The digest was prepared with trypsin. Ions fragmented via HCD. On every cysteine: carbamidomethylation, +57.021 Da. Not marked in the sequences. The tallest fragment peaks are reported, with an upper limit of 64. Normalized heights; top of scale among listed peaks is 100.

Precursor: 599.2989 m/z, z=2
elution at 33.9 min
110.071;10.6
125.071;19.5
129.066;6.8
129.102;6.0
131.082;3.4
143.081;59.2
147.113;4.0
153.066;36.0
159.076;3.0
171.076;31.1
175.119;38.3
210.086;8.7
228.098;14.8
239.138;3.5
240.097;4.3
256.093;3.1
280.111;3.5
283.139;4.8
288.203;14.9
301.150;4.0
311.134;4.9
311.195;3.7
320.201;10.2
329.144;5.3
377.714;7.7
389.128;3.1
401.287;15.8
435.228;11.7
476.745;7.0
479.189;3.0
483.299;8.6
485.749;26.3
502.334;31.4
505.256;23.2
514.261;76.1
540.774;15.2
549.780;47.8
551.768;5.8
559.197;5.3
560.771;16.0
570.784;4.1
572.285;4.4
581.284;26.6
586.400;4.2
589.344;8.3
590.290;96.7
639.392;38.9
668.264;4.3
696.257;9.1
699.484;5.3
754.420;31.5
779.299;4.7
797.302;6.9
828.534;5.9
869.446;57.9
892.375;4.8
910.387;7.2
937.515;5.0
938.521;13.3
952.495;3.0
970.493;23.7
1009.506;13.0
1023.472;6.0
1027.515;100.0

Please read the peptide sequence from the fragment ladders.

A neutral mass of 1196.583 Da follows from the precursor at m/z 599.2989 with charge 2+.

From a start of water plus a proton (19.018), the y ions read from the C-terminal end:
y1 175.119: +156.101 = R
y2 288.203: +113.084 = L/I
y3 401.287: +113.084 = L/I
y4 502.334: +101.047 = T
y5 639.392: +137.058 = H
y6 754.420: +115.028 = D
y7 869.446: +115.026 = D
y8 970.493: +101.047 = T
y9 1027.515: +57.022 = G
From the final y ion to the whole peptide (MH+): 170.08 = an unread stretch

From the N-terminus, the b series, with one proton (1.007) as its origin:
b ion 171.076: +170.069 = an unread stretch
b ion 228.098: +57.022 = G
b ion 329.144: +101.046 = T
b ion 559.197: +230.053 = maybe D + D
b ion 696.257: +137.060 = H
b ion 797.302: +101.045 = T
b ion 910.387: +113.085 = L/I
b ion 1023.472: +113.085 = L/I
Last b -> MH+ - H2O (whole peptide): 156.11 = R

Partial sequence: [170.069]GTDDHTLLR. Read L as L or I.

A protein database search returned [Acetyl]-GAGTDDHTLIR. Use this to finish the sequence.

170.069 = [Acetyl]-GA (calculated 170.069)
The peptide's calculated mass is 1196.579 Da.

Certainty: firm, 99%
Fragment ions:
| m/z | ion |
|---|---|
| 1027.515 | y9 |
| 590.290 | prec-H2O++ |
| 514.261 | y9++ |
| 143.081 | a2 |
| 869.446 | y7 |
| 549.780 | y10++ |
| 639.392 | y5 |
| 175.119 | y1 |
| 153.066 | b2-H2O |
| 754.420 | y6 |
| 502.334 | y4 |
| 171.076 | b2 |
| 485.749 | y8++ |
| 970.493 | y8 |
| 505.256 | y9-H2O++ |
| 401.287 | y3 |
| 540.774 | y10-H2O++ |
| 288.203 | y2 |
| 228.098 | b3 |
| 1009.506 | y9-H2O |
| 435.228 | y7++ |
| 110.071 | imm H |
| 320.201 | y5++ |
| 696.257 | b7 |
| 210.086 | b3-H2O |
| 377.714 | y6++ |
| 910.387 | b9 |
| 476.745 | y8-H2O++ |
| 797.302 | b8 |
| 129.066 | int AG |
| 1023.472 | b10 |
| 329.144 | b4 |
| 559.197 | b6 |
| 311.134 | b4-H2O |
| 892.375 | b9-H2O |
| 779.299 | b8-H2O |
| 668.264 | a7 |
| 301.150 | a4 |
| 311.195 | y5-H2O++ |
| 131.082 | int GT-CO |
| 389.128 | int GTDD |
| 159.076 | int GT |